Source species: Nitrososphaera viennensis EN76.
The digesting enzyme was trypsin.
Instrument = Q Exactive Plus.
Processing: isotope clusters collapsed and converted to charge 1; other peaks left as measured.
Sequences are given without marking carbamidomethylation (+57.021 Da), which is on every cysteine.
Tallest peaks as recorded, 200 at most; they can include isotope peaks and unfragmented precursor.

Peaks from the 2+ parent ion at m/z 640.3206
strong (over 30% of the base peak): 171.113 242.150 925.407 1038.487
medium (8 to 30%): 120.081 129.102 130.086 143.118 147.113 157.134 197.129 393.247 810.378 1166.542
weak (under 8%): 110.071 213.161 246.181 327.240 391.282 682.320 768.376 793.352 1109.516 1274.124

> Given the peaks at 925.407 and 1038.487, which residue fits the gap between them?
Gap: 113.080 | Match: leucine or isoleucine (L/I) | Residue mass: 113.084

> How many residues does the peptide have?
Length: 11 residues.

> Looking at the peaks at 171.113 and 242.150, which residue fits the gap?
Here the gap is 71.037, a match for alanine (A) with its residue mass of 71.037.

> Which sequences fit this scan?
{"LGALDQCEFVK": "confident"}

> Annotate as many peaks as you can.
147.113 is y1; 246.181 is y2; 393.247 is y3; 682.320 is y5; 810.378 is y6; 925.407 is y7; 1038.487 is y8; 1109.516 is y9; 1166.542 is y10; 171.113 is b2; 242.150 is b3; 129.102 is y1-H2O; 130.086 is y1-NH3; 793.352 is y6-NH3; 143.118 is a2; 120.081 is immonium F

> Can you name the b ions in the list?
b2 and b3.

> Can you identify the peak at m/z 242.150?
The ion observed at m/z 242.150 is b3. It represents the first 3 residues (LGA), charge 1+.